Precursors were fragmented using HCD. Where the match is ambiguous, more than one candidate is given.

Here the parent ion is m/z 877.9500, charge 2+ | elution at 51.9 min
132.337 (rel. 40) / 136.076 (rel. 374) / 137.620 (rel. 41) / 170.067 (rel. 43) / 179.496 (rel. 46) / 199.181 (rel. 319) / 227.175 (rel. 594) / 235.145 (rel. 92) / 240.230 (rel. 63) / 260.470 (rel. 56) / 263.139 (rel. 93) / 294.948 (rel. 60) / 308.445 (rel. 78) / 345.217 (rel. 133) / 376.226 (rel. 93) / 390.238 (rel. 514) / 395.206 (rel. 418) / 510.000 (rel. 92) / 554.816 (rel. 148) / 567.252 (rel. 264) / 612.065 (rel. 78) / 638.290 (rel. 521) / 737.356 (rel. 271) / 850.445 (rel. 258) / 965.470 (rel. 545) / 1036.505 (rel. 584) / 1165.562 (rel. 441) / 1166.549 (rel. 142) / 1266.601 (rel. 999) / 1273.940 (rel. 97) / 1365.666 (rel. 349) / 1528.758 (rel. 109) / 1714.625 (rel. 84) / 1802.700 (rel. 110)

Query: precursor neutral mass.
The expression (m/z − 1.00728) × 2 evaluates to 1753.885 Da.

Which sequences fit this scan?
{"ILYVTEADLVAGN[Deamidated]GYR": "very high, 99%"}

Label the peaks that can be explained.
1266.601  y12
227.175  b2
1036.505  y10
965.470  y9
638.290  y6
390.238  b3
1165.562  y11
395.206  y3
136.076  imm Y
1365.666  y13
199.181  a2
737.356  y7
567.252  y5
850.445  y8
1528.758  y14
263.139  internal-YV
376.226  internal-LYV
235.145  internal-YV-CO

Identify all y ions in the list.
y3, y5, y6, y7, y8, y9, y10, y11, y12, y13 and y14.

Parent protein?
Fanconi anemia core complex-associated protein 24 (FAAP24, Q9BTP7), residues 58 to 73.

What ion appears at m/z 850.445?
For m/z 850.445, the assignment is y8: the last 8 residues (LVAGNGYR), charge 1+.

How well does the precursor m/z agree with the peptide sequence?
Expected m/z 877.9516; deviation -1.8 ppm.